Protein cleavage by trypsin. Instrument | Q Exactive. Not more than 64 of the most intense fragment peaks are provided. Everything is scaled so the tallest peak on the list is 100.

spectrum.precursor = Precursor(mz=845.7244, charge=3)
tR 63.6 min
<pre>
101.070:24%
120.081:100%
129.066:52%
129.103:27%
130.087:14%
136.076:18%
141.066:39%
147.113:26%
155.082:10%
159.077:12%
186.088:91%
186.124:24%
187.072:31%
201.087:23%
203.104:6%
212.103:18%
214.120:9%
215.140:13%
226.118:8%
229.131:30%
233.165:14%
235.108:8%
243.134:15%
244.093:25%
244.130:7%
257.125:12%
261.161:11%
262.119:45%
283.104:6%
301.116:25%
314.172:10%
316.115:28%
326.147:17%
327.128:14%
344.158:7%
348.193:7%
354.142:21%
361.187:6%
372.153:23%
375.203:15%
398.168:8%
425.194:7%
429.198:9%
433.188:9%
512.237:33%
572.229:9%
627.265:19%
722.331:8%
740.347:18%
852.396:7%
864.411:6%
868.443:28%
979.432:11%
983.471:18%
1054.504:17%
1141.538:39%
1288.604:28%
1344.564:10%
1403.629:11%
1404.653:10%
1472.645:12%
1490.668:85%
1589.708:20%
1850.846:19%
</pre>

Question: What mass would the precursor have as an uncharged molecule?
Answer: Mass (neutral) 2534.151 Da, computed as (m/z − 1.00728) × 3.

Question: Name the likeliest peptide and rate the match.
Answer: AGGADAELFNVSDFSADKLDSYDK (prob. 0.99)

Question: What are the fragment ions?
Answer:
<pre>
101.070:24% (a2)
120.081:100% (imm. F)
129.066:52% (b2)
129.103:27% (y1-H2O)
130.087:14% (y1-NH3)
136.076:18% (imm. Y)
141.066:39% (internal SA-H2O)
147.113:26% (y1)
155.082:10% (none)
159.077:12% (internal SA)
186.088:91% (b3)
186.124:24% (internal NV-CO)
187.072:31% (internal AD)
201.087:23% (internal AE)
203.104:6% (none)
212.103:18% (none)
214.120:9% (internal NV)
215.140:13% (internal EL-CO)
226.118:8% (none)
229.131:30% (a4)
233.165:14% (internal LF-CO)
235.108:8% (internal FS)
243.134:15% (internal EL)
244.093:25% (internal GAD)
244.130:7% (y2-H2O)
257.125:12% (b4)
261.161:11% (internal LF)
262.119:45% (internal FN)
283.104:6% (none)
301.116:25% (internal GGAD)
314.172:10% (internal AEL)
316.115:28% (internal DAE)
326.147:17% (none)
327.128:14% (none)
344.158:7% (a5)
348.193:7% (none)
354.142:21% (b5-H2O)
361.187:6% (internal FNV)
372.153:23% (b5)
375.203:15% (internal LFN)
398.168:8% (none)
425.194:7% (none)
429.198:9% (internal DAEL)
433.188:9% (none)
512.237:33% (y4)
572.229:9% (b7)
627.265:19% (y5)
722.331:8% (y6-H2O)
740.347:18% (y6)
852.396:7% (y15++)
864.411:6% (none)
868.443:28% (y7)
979.432:11% (none)
983.471:18% (y8)
1054.504:17% (y9)
1141.538:39% (y10)
1288.604:28% (y11)
1344.564:10% (none)
1403.629:11% (y12)
1404.653:10% (none)
1472.645:12% (y13-H2O)
1490.668:85% (y13)
1589.708:20% (none)
1850.846:19% (y16)
</pre>

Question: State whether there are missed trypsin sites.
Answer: Cleavage was missed after K18, for a total of 1.

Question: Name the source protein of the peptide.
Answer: Flavodoxin (fldA, A0A0B7GTZ1, Treponema phagedenis), residues 28 to 51.